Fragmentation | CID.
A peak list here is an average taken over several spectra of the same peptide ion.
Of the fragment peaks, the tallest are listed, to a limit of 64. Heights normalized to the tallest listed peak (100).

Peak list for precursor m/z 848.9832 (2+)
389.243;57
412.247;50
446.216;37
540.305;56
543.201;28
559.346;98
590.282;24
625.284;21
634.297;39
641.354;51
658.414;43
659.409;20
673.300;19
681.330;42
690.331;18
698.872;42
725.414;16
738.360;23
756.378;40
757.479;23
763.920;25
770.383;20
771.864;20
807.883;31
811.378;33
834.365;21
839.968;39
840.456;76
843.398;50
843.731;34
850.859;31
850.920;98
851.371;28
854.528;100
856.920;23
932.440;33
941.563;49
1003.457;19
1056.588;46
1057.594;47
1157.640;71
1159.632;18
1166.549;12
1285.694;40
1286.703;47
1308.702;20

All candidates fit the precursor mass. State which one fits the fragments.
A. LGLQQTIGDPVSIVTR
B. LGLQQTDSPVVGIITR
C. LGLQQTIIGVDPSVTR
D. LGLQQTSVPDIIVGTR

B - LGLQQTDSPVVGIITR. The counts of b and y ions that match are 7 for A, 16 for B, 7 for C and 8 for D.

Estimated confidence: high, 99%
Labelled peaks:
389.243: y(3)+
559.346: y(5)+
658.414: y(6)+
757.479: y(7)+
854.528: y(8)+
941.563: y(9)+
1056.588: y(10)+
1157.640: y(11)+
1285.694: y(12)+
763.920: y(14)++
412.247: b(4)+
540.305: b(5)+
641.354: b(6)+
756.378: b(7)+
843.398: b(8)+
1308.702: b(13)+
698.872: y(13)-NH3++
738.360: b(7)-H2O+
839.968: parent-H2O++
840.456: parent-NH3++
659.409: y(6)+ M+1
1057.594: y(10)+ M+1
1286.703: y(12)+ M+1